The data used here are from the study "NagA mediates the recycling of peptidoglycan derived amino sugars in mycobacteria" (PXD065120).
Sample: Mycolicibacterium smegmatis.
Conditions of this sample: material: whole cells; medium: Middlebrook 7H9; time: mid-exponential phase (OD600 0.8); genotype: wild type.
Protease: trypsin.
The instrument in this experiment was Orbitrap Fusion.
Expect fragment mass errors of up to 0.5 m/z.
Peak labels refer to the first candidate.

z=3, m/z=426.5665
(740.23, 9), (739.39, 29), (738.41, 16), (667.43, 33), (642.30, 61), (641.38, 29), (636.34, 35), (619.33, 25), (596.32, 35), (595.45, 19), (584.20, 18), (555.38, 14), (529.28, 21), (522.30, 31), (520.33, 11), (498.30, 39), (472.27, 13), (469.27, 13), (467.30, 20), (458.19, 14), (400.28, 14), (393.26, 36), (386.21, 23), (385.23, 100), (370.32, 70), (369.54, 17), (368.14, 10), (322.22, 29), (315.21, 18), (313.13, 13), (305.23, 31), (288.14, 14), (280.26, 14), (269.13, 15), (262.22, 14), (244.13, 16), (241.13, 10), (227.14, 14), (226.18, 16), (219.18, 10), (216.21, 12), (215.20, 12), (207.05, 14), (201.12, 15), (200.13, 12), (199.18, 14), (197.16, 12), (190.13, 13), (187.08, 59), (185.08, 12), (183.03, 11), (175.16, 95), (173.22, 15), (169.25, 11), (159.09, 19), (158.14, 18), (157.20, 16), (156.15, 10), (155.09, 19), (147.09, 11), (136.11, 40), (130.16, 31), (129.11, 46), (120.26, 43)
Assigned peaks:
175.16	y1
642.30	b6
187.08	a2
120.26	imm F
393.26	y3
636.34	y5
522.30	y4
322.22	y2
529.28	b5
158.14	y1-NH3
738.41	b7-H2O
215.20	b2
197.16	b2-H2O or y3^2+
ID: TLKDAINEAFR
Confidence in the match: 0.99
Elemental formula: C56H92N16O18 | Share of listed intensity explained: 31% | Species: Mycolicibacterium smegmatis | Order not shown by the fragments: T1-L2, K3-A5